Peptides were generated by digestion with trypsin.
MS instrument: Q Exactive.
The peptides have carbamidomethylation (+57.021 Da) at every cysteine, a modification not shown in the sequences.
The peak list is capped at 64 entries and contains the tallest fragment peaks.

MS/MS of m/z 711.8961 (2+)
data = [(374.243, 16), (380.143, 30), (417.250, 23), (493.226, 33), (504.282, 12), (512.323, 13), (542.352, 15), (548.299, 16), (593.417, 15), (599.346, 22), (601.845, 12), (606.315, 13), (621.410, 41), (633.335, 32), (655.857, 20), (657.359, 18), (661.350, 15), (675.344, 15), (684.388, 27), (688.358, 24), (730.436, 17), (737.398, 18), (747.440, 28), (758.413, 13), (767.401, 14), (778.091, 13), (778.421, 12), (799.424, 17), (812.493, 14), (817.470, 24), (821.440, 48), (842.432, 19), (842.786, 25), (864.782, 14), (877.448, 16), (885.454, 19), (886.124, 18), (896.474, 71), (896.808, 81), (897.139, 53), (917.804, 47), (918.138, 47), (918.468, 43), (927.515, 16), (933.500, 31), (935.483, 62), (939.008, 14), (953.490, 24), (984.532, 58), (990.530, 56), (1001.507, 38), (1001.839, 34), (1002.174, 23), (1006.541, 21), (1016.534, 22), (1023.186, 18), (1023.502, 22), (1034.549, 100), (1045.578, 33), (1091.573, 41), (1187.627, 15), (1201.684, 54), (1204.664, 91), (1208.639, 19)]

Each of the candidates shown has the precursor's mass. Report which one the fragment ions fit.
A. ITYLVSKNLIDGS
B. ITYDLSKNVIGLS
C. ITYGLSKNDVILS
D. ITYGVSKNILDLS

Best fit: B
b and y ions with a match: 2 for A, 10 for B, 5 for C and 3 for D.

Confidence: 98%
Peak identities: y7 730.436 | y8 817.470 | y10 1045.578 | y11 1208.639 | b4 493.226 | b5 606.315 | b7 821.440 | b8 935.483 | b9 1034.549 | b11 1204.664 | b6-H2O 675.344 | b8-NH3 918.468 | b9-H2O 1016.534 | b11-NH3 1187.627 | internal TYD 380.143